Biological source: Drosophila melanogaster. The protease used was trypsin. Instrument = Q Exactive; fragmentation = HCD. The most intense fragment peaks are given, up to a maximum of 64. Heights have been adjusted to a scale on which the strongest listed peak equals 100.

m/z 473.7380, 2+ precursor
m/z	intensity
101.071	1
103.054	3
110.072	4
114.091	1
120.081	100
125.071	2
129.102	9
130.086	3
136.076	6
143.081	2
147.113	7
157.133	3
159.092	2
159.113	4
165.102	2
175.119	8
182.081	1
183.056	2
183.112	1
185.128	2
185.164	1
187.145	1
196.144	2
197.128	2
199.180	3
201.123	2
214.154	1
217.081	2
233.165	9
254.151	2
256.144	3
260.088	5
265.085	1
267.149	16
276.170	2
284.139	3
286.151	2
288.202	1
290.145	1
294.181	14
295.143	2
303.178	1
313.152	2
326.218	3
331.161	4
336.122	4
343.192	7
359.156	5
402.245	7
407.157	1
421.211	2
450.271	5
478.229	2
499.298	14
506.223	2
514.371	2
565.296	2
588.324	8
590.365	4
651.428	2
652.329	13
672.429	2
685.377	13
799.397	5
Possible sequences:
1) FFSN(+0.98)GVFK	99%
Precursor mass error: +1.9 ppm
Share of listed intensity explained: 54%
Bond coverage: 6 of 7
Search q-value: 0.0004
Residues whose order the peaks leave open: G5-V6
Ion assignments:
| m/z | ion |
|---|---|
| 120.081 | immonium F |
| 129.102 | y1-H2O |
| 130.086 | y1-NH3 |
| 147.113 | y1 |
| 260.088 | internal SN(+0.98)G |
| 267.149 | a2 |
| 276.170 | y2-H2O |
| 294.181 | y2 |
| 295.143 | b2 |
| 359.156 | internal SN(+0.98)GV |
| 407.157 | internal FSN(+0.98)G |
| 450.271 | y4 |
| 565.296 | y5 |
| 652.329 | y6 |
| 799.397 | y7 |